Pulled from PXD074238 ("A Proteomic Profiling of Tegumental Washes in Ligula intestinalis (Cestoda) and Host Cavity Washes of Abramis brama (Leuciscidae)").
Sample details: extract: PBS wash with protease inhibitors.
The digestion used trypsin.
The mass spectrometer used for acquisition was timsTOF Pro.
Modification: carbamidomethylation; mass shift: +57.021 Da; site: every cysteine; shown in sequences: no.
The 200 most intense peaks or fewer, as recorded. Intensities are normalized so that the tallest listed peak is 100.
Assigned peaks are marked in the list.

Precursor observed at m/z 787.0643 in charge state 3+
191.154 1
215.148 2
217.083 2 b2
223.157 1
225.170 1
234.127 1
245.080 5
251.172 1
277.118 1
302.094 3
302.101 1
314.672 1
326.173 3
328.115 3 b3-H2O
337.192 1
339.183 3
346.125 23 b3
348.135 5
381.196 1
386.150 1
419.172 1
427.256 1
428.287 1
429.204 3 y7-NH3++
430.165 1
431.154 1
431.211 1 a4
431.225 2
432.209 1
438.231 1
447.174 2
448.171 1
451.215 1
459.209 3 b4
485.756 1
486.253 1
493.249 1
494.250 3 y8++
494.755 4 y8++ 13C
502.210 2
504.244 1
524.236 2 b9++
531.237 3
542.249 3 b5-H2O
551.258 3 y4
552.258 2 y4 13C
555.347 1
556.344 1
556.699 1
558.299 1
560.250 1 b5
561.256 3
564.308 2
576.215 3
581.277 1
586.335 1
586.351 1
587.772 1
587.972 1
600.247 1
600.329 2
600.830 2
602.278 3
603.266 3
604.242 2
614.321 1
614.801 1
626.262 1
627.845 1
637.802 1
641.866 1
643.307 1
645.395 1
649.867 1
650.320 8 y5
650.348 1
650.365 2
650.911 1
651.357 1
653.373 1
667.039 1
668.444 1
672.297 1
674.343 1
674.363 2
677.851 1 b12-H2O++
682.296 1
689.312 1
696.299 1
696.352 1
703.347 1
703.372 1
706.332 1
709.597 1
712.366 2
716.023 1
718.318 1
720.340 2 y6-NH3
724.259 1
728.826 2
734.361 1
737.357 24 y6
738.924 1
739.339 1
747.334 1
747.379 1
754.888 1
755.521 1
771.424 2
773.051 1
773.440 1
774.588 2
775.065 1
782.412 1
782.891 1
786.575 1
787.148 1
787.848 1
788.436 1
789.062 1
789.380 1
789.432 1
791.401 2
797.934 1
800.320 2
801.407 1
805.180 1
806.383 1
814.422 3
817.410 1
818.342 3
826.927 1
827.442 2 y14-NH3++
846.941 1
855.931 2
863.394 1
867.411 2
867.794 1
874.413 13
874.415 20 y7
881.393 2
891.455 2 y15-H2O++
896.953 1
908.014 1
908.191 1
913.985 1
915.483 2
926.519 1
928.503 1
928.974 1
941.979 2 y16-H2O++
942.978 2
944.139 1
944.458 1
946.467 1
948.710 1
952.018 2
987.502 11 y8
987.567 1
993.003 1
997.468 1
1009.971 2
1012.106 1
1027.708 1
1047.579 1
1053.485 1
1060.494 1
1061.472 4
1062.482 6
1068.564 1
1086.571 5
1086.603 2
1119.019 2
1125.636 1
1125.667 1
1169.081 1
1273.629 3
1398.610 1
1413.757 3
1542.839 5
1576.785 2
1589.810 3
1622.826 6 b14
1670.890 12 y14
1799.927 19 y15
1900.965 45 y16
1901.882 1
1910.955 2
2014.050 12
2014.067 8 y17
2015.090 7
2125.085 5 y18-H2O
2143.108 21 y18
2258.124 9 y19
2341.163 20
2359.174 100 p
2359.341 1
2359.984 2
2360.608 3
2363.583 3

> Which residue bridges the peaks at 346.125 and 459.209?
That is a gap of 113.084, so it matches leucine or isoleucine (L/I) (residue mass 113.084).

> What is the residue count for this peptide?
20 residues.

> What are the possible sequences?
{"TDEITEDKDVLILHSVNFDR": 0.99}